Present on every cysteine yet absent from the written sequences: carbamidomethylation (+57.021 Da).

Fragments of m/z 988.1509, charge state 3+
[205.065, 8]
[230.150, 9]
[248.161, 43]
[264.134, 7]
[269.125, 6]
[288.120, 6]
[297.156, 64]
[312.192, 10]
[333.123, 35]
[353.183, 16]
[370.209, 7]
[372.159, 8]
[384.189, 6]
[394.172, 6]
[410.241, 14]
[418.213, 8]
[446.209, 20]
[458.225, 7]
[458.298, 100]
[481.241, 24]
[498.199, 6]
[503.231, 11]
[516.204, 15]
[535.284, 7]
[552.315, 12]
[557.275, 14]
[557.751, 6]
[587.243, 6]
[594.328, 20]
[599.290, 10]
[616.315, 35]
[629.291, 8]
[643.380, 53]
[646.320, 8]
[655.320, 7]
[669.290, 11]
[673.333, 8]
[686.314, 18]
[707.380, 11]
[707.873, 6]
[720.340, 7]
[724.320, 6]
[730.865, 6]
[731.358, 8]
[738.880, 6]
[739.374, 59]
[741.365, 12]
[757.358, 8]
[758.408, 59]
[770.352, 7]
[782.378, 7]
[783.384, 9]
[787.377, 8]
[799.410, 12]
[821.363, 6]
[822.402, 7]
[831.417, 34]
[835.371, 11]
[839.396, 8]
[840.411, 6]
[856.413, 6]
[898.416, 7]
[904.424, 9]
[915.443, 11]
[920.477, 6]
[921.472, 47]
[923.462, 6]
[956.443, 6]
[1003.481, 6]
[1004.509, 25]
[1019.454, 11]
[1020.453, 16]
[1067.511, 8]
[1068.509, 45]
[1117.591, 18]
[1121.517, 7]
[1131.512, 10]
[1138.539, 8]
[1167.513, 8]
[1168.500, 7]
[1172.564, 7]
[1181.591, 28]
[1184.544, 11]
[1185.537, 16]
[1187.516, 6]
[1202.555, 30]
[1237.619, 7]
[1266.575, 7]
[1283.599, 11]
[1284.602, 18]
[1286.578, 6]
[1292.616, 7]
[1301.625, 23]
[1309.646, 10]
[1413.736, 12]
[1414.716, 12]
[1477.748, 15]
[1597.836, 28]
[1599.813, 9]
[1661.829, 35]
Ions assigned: y2 +TK (248.161), y4 +PI (458.298), y6 +GQ (643.380), y7 +N(+0.98) (758.408), y8 +Y (921.472), y9 +M(+15.99) (1068.509), y10 +I (1181.591), y11 +Q (1309.646), y13 +PA (1477.748), y13²⁺ (739.374), y15 +PS (1661.829), y15²⁺ (831.417), b2 +M(+15.99)G (205.065), b3 +Q (333.123), b4 +L (446.209), b5 +G (503.231), b6 +L (616.315), b7 +G (673.333), b8 +N (787.377), b9 +Q (915.443), b11 +TD (1131.512), b12 +A (1202.555), b13 +V (1301.625), y2-H2O (230.150), y9-CH4SO (1004.509), y10-CH4SO (1117.591), y11-NH3 (1292.616), y11-H2O²⁺ (646.320), y13-CH4SO (1413.736), y13-CH4SO²⁺ (707.380), y13-NH3²⁺ (730.865), y15-CH4SO (1597.836), y15-CH4SO²⁺ (799.410), b3-CH4SO (269.125), b6-CH4SO (552.315), b6-NH3 (599.290), b8-NH3 (770.352), b9-NH3 (898.416), b11-CH4SO (1067.511), b12-CH4SO (1138.539), b12-H2O (1184.544), b12-NH3 (1185.537), b13-CH4SO (1237.619), b13-H2O (1283.599), b13-NH3 (1284.602), a4 (418.213), internal-TDA (288.120), internal-PAQ (297.156), internal-PIT (312.192), internal-PSPA (353.183), internal-SPAQ (384.189), internal-PAQI (410.241), internal-PSPAQ (481.241), internal-PAQIM(+15.99) (557.275), internal-PSPAQI (594.328), internal-PAQIM(+15.99)Y (720.340), y13-CH4SO²⁺ isotope (707.873), y13-NH3²⁺ isotope (731.358), y13-CH4SO isotope (1414.716)
First choice: M(+15.99)GQLGLGNQTDAVPSPAQIM(+15.99)YN(+0.98)GQPITK
Confidence in the match: 0.99
Monoisotopic mass: 2961.4212 Da
Share of listed intensity explained: 79%
Cleavages seen: 20 of 27
Measured neutral mass: 2961.431 Da

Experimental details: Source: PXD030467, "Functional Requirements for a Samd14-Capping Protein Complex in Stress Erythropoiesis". HA-agarose pulldown from NP-40 lysates, SDS-PAGE in-gel reduction, alkylation, trypsin digestion; LC-MS/MS on a 2 h gradient, Waters CSH C18 column, U3000 nanoRSLC coupled to Q Exactive HF.